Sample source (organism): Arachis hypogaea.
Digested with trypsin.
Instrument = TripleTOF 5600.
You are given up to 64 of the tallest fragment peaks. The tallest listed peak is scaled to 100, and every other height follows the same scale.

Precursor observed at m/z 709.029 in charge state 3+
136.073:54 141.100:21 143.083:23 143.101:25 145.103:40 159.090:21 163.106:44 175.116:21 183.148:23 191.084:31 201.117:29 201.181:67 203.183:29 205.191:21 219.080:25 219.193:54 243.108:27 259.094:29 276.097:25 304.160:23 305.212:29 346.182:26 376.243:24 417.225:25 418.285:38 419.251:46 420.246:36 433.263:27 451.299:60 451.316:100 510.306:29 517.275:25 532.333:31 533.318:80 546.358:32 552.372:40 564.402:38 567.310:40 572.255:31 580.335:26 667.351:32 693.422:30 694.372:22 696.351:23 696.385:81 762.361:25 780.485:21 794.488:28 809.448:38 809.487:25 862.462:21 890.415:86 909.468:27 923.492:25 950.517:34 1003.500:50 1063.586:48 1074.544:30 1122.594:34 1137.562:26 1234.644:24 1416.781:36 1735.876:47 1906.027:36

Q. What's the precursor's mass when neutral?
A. The value is 2124.065 Da, the product of (m/z − 1.00728) and 3.

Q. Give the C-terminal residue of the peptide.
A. Arginine (R).

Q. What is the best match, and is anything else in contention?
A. (itraq8)-DLYINQAIQMDVAGNR - 0.99

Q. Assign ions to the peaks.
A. 175.116 [y1]; 346.182 [y3]; 417.225 [y4]; 762.361 [y7]; 890.415 [y8]; 1003.500 [y9]; 1074.544 [y10]; 420.246 [b1]; 533.318 [b2]; 696.385 [b3]; 1122.594 [b7]; 243.108 [internal-AGN]; 136.073 [imm(Y)]; 305.212 [tag ion]